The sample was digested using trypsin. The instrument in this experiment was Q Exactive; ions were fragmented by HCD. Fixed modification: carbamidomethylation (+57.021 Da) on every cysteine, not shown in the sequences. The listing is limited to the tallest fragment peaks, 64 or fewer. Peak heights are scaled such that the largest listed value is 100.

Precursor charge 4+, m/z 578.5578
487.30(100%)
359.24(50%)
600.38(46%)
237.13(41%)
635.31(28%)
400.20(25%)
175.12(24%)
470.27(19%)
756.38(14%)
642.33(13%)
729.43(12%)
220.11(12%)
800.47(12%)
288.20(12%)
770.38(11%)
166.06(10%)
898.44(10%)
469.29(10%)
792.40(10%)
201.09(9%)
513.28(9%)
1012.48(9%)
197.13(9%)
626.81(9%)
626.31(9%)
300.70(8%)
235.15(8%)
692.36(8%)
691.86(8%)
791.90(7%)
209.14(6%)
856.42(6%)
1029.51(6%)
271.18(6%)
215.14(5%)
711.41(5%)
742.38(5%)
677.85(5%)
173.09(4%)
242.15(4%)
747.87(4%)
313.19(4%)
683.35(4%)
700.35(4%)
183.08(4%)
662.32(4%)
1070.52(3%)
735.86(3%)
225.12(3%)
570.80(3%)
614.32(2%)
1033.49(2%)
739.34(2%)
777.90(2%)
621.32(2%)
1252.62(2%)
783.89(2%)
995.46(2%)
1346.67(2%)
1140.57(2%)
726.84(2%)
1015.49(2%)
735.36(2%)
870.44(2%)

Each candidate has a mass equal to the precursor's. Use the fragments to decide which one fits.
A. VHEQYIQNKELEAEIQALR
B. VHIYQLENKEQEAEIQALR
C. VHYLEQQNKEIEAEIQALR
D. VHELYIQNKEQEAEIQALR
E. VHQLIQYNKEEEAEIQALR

Answer: C
The matched b and y ions number 20 for A, 15 for B, 22 for C, 15 for D and 14 for E.

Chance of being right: 0.99
Ion assignments: 487.30 y4 | 359.24 y3 | 600.38 y5 | 237.13 b2 | 635.31 b10^2 | 400.20 b3 | 175.12 y1 | 470.27 y4-NH3 | 756.38 b12^2 | 642.33 b5 | 729.43 y6 | 800.47 y7 | 288.20 y2 | 770.38 b6 | 898.44 b7 | 469.29 y4-H2O | 792.40 b13^2 iso1 | 201.09 internal EA | 513.28 b4 | 1012.48 b8 | 626.81 b10-H2O^2 iso1 | 626.31 b10-H2O^2 | 300.70 y5^2 | 692.36 y17^3 | 691.86 b11^2 | 791.90 b13^2 | 209.14 a2 | 856.42 b14^2 | 271.18 y2-NH3 | 711.41 y6-H2O | 173.09 internal EA-CO | 242.15 internal IQ | 747.87 b12-NH3^2 | 313.19 internal IQA | 683.35 b11-NH3^2 | 183.08 internal EA-H2O | 995.46 b8-NH3 | 1140.57 b9